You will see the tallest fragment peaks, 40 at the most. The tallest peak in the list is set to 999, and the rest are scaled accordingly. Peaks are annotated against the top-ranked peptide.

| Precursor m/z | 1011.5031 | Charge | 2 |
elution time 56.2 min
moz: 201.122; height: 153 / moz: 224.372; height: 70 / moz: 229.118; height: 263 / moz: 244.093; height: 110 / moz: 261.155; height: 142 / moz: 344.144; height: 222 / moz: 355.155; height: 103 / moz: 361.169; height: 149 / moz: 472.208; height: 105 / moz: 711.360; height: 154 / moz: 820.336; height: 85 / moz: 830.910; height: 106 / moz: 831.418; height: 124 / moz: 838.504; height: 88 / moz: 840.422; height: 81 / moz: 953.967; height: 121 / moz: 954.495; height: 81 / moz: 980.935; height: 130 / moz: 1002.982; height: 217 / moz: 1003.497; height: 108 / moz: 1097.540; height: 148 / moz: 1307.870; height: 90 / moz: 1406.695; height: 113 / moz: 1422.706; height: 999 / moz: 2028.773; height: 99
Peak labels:
* 261.155 = y2 +NK
* 711.360 = y6
* 1097.540 = y9 +EKE
* 1422.706 = y12 +PLD
* 229.118 = b2 +DL
* 344.144 = b3 +D
* 472.208 = b4 +Q
* 831.418 = y14-NH3++
* 201.122 = a2
* 1002.982 = parent-NH3++
* 244.093 = int DQ
Peptide: DLDQKPLDEKEYSSLNK - 0.99
PTMs: none
Theoretical neutral mass: 2020.9953 Da
Precursor error: -1.8 ppm
Explained intensity: 65%
Backbone bonds with an ion: 7 of 16
Taxon: Bacillus atrophaeus
Stretches of unproven order: D1-L2, P6-D8, E9-E11, Y12-L15, N16-K17

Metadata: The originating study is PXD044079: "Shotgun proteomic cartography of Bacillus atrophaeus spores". Sampled organism(s): Bacillus atrophaeus ATCC 9372. Experimental condition: strain: ATCC 9372; material: spores; extract: SDS-PAGE single band, trypsin digest. Digestion of the proteins employed trypsin. Instrument of acquisition: Q Exactive HF.